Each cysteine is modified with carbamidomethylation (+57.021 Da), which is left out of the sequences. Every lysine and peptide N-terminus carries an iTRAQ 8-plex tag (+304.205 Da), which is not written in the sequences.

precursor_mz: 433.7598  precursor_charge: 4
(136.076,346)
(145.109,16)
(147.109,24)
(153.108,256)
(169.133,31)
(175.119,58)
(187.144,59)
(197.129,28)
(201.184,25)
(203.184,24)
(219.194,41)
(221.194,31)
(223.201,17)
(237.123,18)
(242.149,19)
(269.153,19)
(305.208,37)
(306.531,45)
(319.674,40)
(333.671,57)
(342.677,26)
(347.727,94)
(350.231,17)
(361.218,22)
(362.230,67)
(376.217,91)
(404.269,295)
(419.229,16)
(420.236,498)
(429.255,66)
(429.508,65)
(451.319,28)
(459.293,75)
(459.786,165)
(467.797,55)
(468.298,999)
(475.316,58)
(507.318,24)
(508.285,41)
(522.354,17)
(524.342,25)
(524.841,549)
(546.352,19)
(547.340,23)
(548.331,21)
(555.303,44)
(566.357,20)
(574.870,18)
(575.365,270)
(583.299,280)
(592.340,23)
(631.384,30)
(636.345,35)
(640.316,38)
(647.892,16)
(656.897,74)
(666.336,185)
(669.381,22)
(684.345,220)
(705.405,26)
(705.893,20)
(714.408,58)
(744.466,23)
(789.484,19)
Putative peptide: DYTIQLSKR [secure, 99%]
PTMs: only the fixed ones; Chemical formula: C63[13C]14H130N20[15N]2O22; Precursor mass error: -2.3 ppm; Explained intensity: 73%; Cleavages seen: 7 of 8; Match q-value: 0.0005; Protein: 60S ribosomal protein L31 (PTTT1_LOCUS38101, A0A8J9TTG2); Observed mass: 1731.010 Da
Annotation: y1 (175.119), y3++ (347.727), y4++ (404.269), y5++ (468.298), y6++ (524.841), y6+++ (350.231), y7++ (575.365), y8++ (656.897), b1 (420.236), b2 (583.299), b3 (684.345), y5-H2O++ (459.293), y5-NH3++ (459.786), y7-H2O++ (566.357), y8-H2O++ (647.892), b3-H2O (666.336), a2 (555.303), parent-H2O++++ (429.255), parent-NH3++++ (429.508), IQ internal (242.149), imm Y (136.076)

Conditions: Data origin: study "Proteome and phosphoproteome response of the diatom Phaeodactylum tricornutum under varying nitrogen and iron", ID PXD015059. Sample source (organism): Phaeodactylum tricornutum. Experimental condition: material: cells. The digestion used trypsin. Spectrometer: LTQ Orbitrap Velos.